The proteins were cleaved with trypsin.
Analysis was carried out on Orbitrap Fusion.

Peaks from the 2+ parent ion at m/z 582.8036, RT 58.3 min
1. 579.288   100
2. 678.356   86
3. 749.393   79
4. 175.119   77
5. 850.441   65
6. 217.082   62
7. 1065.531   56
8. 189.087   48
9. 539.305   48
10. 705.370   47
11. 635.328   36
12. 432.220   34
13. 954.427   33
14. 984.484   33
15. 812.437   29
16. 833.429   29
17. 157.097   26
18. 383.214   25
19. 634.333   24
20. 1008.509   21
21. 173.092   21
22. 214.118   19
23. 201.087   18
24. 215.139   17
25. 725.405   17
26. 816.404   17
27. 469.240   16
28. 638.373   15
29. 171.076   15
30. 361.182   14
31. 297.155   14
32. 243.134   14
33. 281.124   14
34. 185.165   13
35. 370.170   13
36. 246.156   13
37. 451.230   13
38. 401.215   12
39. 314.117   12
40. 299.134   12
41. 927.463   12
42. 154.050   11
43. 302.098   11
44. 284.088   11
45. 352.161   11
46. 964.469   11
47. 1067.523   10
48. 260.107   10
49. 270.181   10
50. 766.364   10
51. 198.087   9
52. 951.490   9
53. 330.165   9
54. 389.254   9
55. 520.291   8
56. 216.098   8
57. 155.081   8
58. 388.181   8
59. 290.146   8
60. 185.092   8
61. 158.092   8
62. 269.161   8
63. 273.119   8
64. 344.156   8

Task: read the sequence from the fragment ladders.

For precursor m/z 582.8036 and charge 2+: neutral mass 1163.593 Da.

The y ions, taken from the C-terminus, build up from water plus a proton (19.018):
y1 175.119: +156.101 = R
y2 290.146: +115.027 = D
y3 361.182: +71.036 = A
y4 432.220: +71.038 = A
y5 579.288: +147.068 = F
y6 678.356: +99.068 = V
y7 749.393: +71.037 = A
y8 850.441: +101.048 = T
y9 951.490: +101.049 = T
y10 1008.509: +57.019 = G
y11 1065.531: +57.022 = G
Step from the final y ion to the whole peptide (MH+): 99.07 = V

b series, read from the N-terminus, beginning at a proton (1.007):
b 157.097: +156.090 = tentatively R, or G + V, order unknown
b 214.118: +57.021 = G

The peptide that matches is VGGTTAVFAADR, with a calculated mass of 1163.593 Da.

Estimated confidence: 99%
Annotated peaks: y1+ = 175.119; y2+ = 290.146; y3+ = 361.182; y4+ = 432.220; y5+ = 579.288; y6+ = 678.356; y7+ = 749.393; y8+ = 850.441; y9+ = 951.490; y10+ = 1008.509; y11+ = 1065.531; b2+ = 157.097; b3+ = 214.118; y1-NH3+ = 158.092; y2-NH3+ = 273.119; y3-NH3+ = 344.156; b4-H2O+ = 297.155; b6-H2O+ = 469.240; int. TA-H2O = 155.081; int. TA = 173.092; int. GGT-H2O = 198.087; int. GGT = 216.098
Likely also present: VLGMMPHPER [z=2] - b3+ = 270.181; y3+ = 401.215; y5+ = 635.328; y6+ = 766.364; y8+ = 954.427